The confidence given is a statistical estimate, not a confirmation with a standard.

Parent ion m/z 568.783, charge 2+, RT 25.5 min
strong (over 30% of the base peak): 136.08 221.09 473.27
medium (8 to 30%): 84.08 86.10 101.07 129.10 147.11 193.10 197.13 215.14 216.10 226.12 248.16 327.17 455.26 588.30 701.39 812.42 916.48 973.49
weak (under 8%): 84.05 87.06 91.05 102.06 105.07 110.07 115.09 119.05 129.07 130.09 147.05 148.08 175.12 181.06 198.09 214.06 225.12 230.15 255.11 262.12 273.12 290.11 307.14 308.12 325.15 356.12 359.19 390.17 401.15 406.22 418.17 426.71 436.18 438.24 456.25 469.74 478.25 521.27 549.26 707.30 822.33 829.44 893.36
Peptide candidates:
#1 YGSQIDPQTK | secure, 99%
Mods: none
Theoretical neutral mass: 1135.5510 Da
Matched intensity: 83%
Backbone bonds with an ion: 8 of 9
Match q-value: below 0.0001
Protein: Ankyrin (DPMN_032706, A0A9D4RKC4)
Residues: 705-714
Species: Dreissena polymorpha
Neutral mass: 1135.551 Da
Stretches of unproven order: P7-Q8
Marked peaks:
* 84.05 = imm. Q-NH3
* 84.08 = imm. K-NH3
* 86.10 = imm. L/I
* 101.07 = imm. Q
* 129.10 = y1-H2O
* 130.09 = y1-NH3
* 136.08 = imm. Y
* 147.11 = y1
* 193.10 = a2
* 198.09 = internal SQ-H2O
* 216.10 = internal SQ
* 221.09 = b2
* 226.12 = internal PQ
* 230.15 = y2-H2O
* 248.16 = y2
* 255.11 = internal GSQ-H2O
* 273.12 = internal GSQ
* 290.11 = b3-H2O
* 308.12 = b3
* 327.17 = internal PQT
* 359.19 = y3-NH3
* 406.22 = y7-H2O++
* 418.17 = b4-H2O
* 436.18 = b4
* 455.26 = y4-H2O
* 456.25 = y4-NH3
* 473.27 = y4
* 478.25 = y9-H2O++
* 521.27 = a5
* 549.26 = b5
* 588.30 = y5
* 701.39 = y6
* 812.42 = y7-NH3
* 829.44 = y7
* 916.48 = y8
* 973.49 = y9

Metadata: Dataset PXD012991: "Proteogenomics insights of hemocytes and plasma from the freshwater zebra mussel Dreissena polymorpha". Derived from Dreissena polymorpha. Digestion was done with trypsin. The instrument used was Q Exactive.